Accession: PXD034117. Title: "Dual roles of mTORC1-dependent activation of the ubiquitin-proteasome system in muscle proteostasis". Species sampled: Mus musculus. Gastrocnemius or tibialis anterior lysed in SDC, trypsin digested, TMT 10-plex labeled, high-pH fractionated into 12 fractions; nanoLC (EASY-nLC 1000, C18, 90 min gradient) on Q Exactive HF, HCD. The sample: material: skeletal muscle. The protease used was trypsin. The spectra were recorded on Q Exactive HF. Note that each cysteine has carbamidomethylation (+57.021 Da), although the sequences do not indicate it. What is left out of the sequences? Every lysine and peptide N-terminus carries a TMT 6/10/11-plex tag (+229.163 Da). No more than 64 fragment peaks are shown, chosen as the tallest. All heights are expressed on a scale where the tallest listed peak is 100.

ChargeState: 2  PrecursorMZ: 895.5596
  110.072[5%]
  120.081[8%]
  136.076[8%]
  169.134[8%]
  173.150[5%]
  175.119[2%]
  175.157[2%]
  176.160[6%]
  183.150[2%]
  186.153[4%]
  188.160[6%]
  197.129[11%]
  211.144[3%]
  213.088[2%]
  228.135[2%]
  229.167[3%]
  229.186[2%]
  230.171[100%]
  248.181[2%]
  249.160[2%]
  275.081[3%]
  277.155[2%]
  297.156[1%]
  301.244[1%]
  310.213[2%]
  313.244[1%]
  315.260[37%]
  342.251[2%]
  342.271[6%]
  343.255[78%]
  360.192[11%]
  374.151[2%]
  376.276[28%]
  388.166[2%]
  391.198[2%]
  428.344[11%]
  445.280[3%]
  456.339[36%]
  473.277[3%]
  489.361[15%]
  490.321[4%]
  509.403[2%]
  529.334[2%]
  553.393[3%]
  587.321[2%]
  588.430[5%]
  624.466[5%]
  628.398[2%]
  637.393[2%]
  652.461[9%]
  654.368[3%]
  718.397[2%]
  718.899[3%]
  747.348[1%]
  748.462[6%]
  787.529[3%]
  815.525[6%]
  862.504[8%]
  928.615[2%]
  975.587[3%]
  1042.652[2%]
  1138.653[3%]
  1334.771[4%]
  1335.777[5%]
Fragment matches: y1 +K (376.276); y2 +L (489.361); y3 +V (588.430); y4 +C (748.462); y5 +N (862.504); y6 +L (975.587); y7 +Y (1138.653); y9 +PV (1334.771); b1 +L (343.255); b2 +L (456.339); b3 +P (553.393); b4 +V (652.461); b5 +Y (815.525); b6 +L (928.615); b7 +N (1042.652); a1 (315.260); a2 (428.344); a4 (624.466); a5 (787.529); internal PV-CO (169.134); internal LP-CO (183.150); internal PV (197.129); internal LP (211.144); internal LN (228.135); internal YL-CO (249.160); internal NC (275.081); internal YL (277.155); internal LPV (310.213); internal PVY (360.192); internal NCV (374.151); internal LNC (388.166); internal YLN (391.198); internal LPVY (473.277); internal PVYLN (587.321); internal PVYLNC (747.348); imm(Y) (136.076); tag ion (230.171); y9 iso1 (1335.777)
Peptide call: LLPVYLNCVLK [confident, 99%]
Formula: C79[13C]8H146N16[15N]2O19S; Calculated mass: 1789.0941 Da; Share of listed intensity explained: 85%; Backbone bonds with an ion: 10 of 10; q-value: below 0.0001; From protein: SEC24 homolog C, COPII coat complex component (Sec24c, G3X972); Order taken from the database: none